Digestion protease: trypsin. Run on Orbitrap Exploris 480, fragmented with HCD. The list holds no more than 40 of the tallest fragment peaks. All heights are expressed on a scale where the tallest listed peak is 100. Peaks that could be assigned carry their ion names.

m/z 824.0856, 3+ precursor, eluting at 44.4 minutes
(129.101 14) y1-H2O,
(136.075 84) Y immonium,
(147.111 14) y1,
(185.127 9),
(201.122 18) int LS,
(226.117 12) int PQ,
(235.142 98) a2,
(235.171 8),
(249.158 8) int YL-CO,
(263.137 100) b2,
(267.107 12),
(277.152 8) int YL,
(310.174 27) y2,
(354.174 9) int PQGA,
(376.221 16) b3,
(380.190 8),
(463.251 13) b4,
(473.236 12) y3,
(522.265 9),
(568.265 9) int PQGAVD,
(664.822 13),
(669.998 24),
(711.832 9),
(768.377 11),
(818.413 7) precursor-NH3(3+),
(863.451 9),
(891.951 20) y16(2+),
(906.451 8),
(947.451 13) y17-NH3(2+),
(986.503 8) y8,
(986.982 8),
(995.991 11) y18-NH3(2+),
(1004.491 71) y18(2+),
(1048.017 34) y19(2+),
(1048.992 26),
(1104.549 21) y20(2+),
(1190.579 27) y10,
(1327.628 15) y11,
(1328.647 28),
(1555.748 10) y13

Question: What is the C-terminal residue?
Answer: K, that is, lysine.

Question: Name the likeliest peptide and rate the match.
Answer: VYLSPQGAVDLHGFATNNLYYK - 0.99

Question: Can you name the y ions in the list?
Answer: y1, y2, y3, y8, y10, y11, y13, y16, y18, y19 and y20.

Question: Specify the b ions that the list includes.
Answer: b2, b3 and b4.